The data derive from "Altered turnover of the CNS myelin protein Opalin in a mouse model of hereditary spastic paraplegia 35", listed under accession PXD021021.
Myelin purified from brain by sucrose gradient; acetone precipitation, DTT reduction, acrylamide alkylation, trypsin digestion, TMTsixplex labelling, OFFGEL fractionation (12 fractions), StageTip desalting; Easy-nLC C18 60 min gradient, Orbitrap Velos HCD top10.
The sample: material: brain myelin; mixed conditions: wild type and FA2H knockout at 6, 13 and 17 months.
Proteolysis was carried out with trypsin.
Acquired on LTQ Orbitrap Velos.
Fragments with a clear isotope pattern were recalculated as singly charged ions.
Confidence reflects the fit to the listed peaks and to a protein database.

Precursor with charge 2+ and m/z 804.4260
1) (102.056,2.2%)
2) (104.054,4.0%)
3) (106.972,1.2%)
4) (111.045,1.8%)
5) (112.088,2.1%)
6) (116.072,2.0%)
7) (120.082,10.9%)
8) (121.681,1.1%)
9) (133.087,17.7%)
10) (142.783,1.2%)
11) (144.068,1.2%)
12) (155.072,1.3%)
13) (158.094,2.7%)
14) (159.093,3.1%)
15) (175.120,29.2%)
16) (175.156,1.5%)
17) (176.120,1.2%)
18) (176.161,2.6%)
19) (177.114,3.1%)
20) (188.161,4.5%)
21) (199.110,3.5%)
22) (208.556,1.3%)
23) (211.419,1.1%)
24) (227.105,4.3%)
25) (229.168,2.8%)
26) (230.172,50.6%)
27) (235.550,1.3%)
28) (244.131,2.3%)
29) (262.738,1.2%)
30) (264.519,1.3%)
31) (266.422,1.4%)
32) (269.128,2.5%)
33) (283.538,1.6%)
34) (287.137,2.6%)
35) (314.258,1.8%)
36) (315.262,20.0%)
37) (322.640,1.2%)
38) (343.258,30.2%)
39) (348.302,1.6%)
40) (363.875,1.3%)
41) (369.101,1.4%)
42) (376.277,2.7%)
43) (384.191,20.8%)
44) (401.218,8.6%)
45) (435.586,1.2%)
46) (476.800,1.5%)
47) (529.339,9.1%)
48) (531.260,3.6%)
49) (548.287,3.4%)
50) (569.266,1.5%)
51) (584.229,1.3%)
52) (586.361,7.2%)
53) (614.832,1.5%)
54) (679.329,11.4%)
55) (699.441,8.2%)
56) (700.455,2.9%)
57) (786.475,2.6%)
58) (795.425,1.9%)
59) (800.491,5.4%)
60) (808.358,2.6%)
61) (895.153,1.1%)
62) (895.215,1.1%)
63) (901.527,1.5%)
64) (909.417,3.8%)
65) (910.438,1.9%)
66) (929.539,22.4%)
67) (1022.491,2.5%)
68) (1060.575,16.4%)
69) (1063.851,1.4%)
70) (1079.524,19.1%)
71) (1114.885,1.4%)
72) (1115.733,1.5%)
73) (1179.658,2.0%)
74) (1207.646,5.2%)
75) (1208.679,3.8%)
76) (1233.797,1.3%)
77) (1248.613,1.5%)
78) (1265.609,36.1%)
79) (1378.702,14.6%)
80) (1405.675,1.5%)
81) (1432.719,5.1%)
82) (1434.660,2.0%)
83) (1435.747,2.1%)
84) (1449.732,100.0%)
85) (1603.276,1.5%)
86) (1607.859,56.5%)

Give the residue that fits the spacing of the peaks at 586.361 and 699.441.
The separation is 113.080, consistent with leucine or isoleucine (L/I) at residue mass 113.084.

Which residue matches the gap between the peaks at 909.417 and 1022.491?
Between the peaks lies a gap of 113.074, matching leucine or isoleucine (L/I), for which the residue mass is 113.084.

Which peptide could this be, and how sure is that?
(tmt)-LWGLTEMFPER, confident

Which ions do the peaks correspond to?
imm E 102.056; imm M 104.054; imm R-NH3 112.088; imm F 120.082; y1-NH3+ 158.094; imm W 159.093; y1+ 175.120; int(PE-CO) 199.110; int(PE) 227.105; whole tag 230.172; y2-NH3+ 287.137; a1+ 315.262; b1+ 343.258; y3-NH3+ 384.191; y3+ 401.218; b2+ 529.339; y4-NH3+ 531.260; y4+ 548.287; b3+ 586.361; y5+ 679.329; b4+ 699.441; p-H2O++ 795.425; b5+ 800.491; y7+ 909.417; b6+ 929.539; y8+ 1022.491; b7+ 1060.575; y9+ 1079.524; a8+ 1179.658; b8+ 1207.646; y10+ 1265.609; p+ 1607.859

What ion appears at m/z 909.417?
m/z 909.417 is due to y7+, that is, the last 7 residues (TEMFPER), charge 1+.

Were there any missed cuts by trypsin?
None present.